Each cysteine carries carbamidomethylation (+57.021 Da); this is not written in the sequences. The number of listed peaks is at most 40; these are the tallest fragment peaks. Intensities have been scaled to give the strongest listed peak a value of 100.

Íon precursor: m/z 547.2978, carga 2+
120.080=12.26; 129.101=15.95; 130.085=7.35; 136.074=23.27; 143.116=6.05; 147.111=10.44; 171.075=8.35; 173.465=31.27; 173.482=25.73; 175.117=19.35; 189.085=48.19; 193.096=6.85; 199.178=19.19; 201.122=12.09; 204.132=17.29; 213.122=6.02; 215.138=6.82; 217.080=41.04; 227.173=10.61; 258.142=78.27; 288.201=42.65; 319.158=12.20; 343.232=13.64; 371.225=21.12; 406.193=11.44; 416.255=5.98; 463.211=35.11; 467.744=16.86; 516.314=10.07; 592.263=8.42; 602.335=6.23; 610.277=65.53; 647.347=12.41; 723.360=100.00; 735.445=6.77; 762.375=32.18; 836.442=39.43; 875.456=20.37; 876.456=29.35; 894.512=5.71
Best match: SGLILFGSDGK (almost certain)
Precursor error: -0.4 ppm | Intensity explained: 53% | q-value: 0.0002 | Source protein: formyltetrahydrofolate dehydrogenase (H4Q32_021830, A0ABQ8MRQ3) | Organism: Labeo rohita
Annotation:
| m/z | ion |
|---|---|
| 120.080 | immonium F |
| 129.101 | y1-H2O |
| 130.085 | y1-NH3 |
| 147.111 | y1 |
| 199.178 | int LI-CO |
| 204.132 | y2 |
| 227.173 | int LI |
| 258.142 | b3 |
| 319.158 | y3 |
| 343.232 | a4 |
| 371.225 | b4 |
| 406.193 | y4 |
| 463.211 | y5 |
| 592.263 | y6-H2O |
| 610.277 | y6 |
| 723.360 | y7 |
| 836.442 | y8 |

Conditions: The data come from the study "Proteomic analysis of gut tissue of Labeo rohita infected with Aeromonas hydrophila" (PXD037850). The sample analysed here came from Labeo rohita. The peptides result from digestion with trypsin. The mass spectrometer used was Orbitrap Fusion, with HCD as the fragmentation method.